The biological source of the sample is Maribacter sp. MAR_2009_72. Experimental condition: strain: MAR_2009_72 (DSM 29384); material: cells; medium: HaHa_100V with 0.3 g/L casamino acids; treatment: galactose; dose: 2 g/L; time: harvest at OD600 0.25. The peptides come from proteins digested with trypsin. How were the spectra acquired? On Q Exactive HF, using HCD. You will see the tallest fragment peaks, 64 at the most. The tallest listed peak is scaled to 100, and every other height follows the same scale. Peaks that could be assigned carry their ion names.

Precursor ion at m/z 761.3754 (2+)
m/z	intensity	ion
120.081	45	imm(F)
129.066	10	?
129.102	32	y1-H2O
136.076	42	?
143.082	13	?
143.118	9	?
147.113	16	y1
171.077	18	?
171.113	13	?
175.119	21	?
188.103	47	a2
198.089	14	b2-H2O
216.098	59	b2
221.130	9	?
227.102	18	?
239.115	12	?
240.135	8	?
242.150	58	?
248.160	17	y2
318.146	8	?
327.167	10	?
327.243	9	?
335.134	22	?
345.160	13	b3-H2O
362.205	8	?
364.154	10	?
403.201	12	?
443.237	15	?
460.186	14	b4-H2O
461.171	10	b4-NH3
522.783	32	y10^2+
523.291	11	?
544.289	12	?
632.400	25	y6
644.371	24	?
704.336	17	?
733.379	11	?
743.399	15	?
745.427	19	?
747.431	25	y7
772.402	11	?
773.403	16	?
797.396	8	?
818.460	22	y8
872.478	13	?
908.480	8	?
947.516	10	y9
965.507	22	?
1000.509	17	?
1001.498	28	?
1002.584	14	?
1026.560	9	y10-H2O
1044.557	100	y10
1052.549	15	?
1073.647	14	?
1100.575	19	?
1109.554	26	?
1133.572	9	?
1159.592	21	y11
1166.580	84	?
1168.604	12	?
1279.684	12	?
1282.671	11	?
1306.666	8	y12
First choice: NTFDPEAN[+0.9840]GTLITK
Posterior probability: 99%
Chemical formula: C66H104N16O25
Error: +0.3 ppm
Bond coverage: 9 of 13
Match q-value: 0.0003
Precursor neutral mass: 1520.736 Da
Stretches of unproven order: N1-T2, G9-I12